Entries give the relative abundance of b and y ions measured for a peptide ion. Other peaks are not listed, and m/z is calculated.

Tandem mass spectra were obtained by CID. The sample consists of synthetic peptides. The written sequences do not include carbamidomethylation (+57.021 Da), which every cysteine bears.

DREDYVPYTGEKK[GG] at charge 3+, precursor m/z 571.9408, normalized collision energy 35
* 261.156 -> 40 "y(1)";
* 338.685 -> 40 "y(5)(2+)";
* 389.672 -> 70 "b(6)(2+)";
* 438.198 -> 110 "b(7)(2+)";
* 468.743 -> 999 "y(7)(2+)";
* 516.205 -> 10 "b(4)";
* 518.293 -> 40 "y(3)";
* 519.730 -> 30 "b(8)(2+)";
* 575.315 -> 60 "y(4)";
* 676.362 -> 150 "y(5)";
* 679.268 -> 160 "b(5)";
* 778.337 -> 639 "b(6)";
* 839.426 -> 40 "y(6)";
* 936.479 -> 140 "y(7)";
* 1038.453 -> 20 "b(8)"

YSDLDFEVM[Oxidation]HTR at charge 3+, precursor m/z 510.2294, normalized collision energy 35
* 175.119 -> 10 "y(1)";
* 251.103 -> 170 "b(2)";
* 276.167 -> 20 "y(2)";
* 330.168 -> 30 "y(5)(2+)";
* 366.130 -> 60 "b(3)";
* 394.690 -> 30 "y(6)(2+)";
* 413.226 -> 30 "y(3)";
* 468.224 -> 200 "y(7)(2+)";
* 479.214 -> 30 "b(4)";
* 525.737 -> 150 "y(8)(2+)";
* 560.261 -> 40 "y(4)";
* 582.279 -> 170 "y(9)(2+)";
* 594.241 -> 50 "b(5)";
* 639.793 -> 989 "y(10)(2+)";
* 659.329 -> 30 "y(5)";
* 683.309 -> 999 "y(11)(2+)";
* 788.372 -> 20 "y(6)";
* 870.352 -> 10 "b(7)"

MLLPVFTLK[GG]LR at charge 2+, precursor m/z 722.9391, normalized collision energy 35
* 245.132 -> 100 "b(2)";
* 288.203 -> 40 "y(2)";
* 358.216 -> 150 "b(3)";
* 530.341 -> 80 "y(3)";
* 544.335 -> 999 "y(8)(2+)";
* 554.337 -> 40 "b(5)";
* 579.341 -> 20 "b(9)(2+)";
* 600.877 -> 310 "y(9)(2+)";
* 643.425 -> 70 "y(4)";
* 657.419 -> 20 "y(10)(2+)";
* 701.405 -> 90 "b(6)";
* 744.473 -> 100 "y(5)";
* 802.453 -> 20 "b(7)";
* 891.541 -> 130 "y(6)";
* 915.537 -> 30 "b(8)";
* 990.609 -> 30 "y(7)";
* 1087.662 -> 589 "y(8)";
* 1157.675 -> 30 "b(9)";
* 1200.746 -> 40 "y(9)";
* 1270.759 -> 20 "b(10)"

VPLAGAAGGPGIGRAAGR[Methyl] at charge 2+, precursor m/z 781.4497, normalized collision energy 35
* 246.156 -> 40 "y(2)";
* 310.213 -> 110 "b(3)";
* 317.193 -> 60 "y(3)";
* 381.250 -> 160 "b(4)";
* 388.230 -> 200 "y(4)";
* 434.759 -> 60 "y(9)(2+)";
* 438.271 -> 110 "b(5)";
* 463.270 -> 130 "y(10)(2+)";
* 491.781 -> 190 "y(11)(2+)";
* 509.308 -> 260 "b(6)";
* 527.299 -> 440 "y(12)(2+)";
* 544.331 -> 50 "y(5)";
* 562.818 -> 160 "y(13)(2+)";
* 580.345 -> 210 "b(7)";
* 587.838 -> 50 "b(14)(2+)";
* 591.329 -> 300 "y(14)(2+)";
* 601.353 -> 140 "y(6)";
* 623.357 -> 80 "b(15)(2+)";
* 626.847 -> 440 "y(15)(2+)";
* 637.367 -> 170 "b(8)";
* 658.875 -> 120 "b(16)(2+)";
* 683.389 -> 549 "y(16)(2+)";
* 687.386 -> 120 "b(17)(2+)";
* 694.388 -> 410 "b(9)";
* 714.437 -> 150 "y(7)";
* 731.916 -> 999 "y(17)(2+)";
* 771.458 -> 110 "y(8)";
* 791.441 -> 30 "b(10)";
* 848.462 -> 60 "b(11)";
* 868.511 -> 190 "y(9)";
* 925.533 -> 170 "y(10)";
* 961.547 -> 170 "b(12)";
* 982.554 -> 240 "y(11)";
* 1018.568 -> 30 "b(13)";
* 1053.591 -> 160 "y(12)";
* 1124.628 -> 50 "y(13)";
* 1174.669 -> 210 "b(14)";
* 1181.650 -> 140 "y(14)";
* 1245.706 -> 50 "b(15)";
* 1252.687 -> 110 "y(15)";
* 1316.743 -> 100 "b(16)";
* 1365.771 -> 50 "y(16)";
* 1373.765 -> 500 "b(17)"

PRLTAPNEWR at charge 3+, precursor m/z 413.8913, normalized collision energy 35
* 175.119 -> 10 "y(1)";
* 234.650 -> 20 "b(4)(2+)";
* 270.169 -> 80 "b(5)(2+)";
* 318.695 -> 90 "b(6)(2+)";
* 351.172 -> 999 "y(5)(2+)";
* 361.198 -> 90 "y(2)";
* 367.245 -> 20 "b(3)";
* 375.716 -> 70 "b(7)(2+)";
* 386.690 -> 40 "y(6)(2+)";
* 440.238 -> 90 "b(8)(2+)";
* 468.293 -> 30 "b(4)";
* 490.241 -> 80 "y(3)";
* 539.330 -> 519 "b(5)";
* 604.284 -> 70 "y(4)";
* 701.337 -> 70 "y(5)"

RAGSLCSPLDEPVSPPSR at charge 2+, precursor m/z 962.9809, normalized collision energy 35
* 456.257 -> 60 "y(4)";
* 543.289 -> 30 "y(5)";
* 642.357 -> 20 "y(6)";
* 645.314 -> 10 "b(6)";
* 732.346 -> 20 "b(7)";
* 739.410 -> 350 "y(7)";
* 832.409 -> 20 "b(16)(2+)";
* 868.452 -> 779 "y(8)";
* 942.483 -> 40 "b(9)";
* 983.479 -> 20 "y(9)";
* 1057.510 -> 999 "b(10)";
* 1186.552 -> 180 "b(11)";
* 1193.616 -> 30 "y(11)";
* 1280.648 -> 20 "y(12)";
* 1382.673 -> 30 "b(13)";
* 1469.705 -> 50 "b(14)";
* 1697.816 -> 10 "y(16)";
* 1768.853 -> 10 "y(17)"